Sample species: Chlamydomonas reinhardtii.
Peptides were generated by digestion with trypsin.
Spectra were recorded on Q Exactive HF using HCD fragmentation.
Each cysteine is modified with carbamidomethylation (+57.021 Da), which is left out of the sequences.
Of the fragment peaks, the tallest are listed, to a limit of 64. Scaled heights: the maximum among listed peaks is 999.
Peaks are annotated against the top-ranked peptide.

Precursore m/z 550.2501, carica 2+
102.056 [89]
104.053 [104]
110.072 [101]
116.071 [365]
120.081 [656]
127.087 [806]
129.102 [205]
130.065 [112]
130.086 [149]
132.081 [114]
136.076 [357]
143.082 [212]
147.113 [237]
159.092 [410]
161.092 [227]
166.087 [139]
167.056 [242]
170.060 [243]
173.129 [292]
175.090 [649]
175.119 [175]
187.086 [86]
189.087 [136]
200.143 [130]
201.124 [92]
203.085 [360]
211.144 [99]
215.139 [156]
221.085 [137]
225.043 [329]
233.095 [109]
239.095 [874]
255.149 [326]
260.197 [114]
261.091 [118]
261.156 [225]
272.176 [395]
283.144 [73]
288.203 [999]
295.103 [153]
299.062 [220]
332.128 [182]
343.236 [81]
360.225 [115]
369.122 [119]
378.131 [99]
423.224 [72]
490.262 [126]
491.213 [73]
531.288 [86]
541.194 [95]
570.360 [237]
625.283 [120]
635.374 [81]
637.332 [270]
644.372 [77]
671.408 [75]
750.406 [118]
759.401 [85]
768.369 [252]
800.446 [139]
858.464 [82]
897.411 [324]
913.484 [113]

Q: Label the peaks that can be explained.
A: [(175.119, "y1 +R"), (288.203, "y2 +L"), (490.262, "y4 +SD"), (637.332, "y5 +F"), (768.369, "y6 +M"), (897.411, "y7 +E"), (203.085, "b2 +AM"), (332.128, "b3 +E"), (175.090, "a2"), (102.056, "immonium E"), (104.053, "immonium M"), (120.081, "immonium F")]

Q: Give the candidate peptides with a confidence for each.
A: AMEMFSDLR
Chance of being right: 99%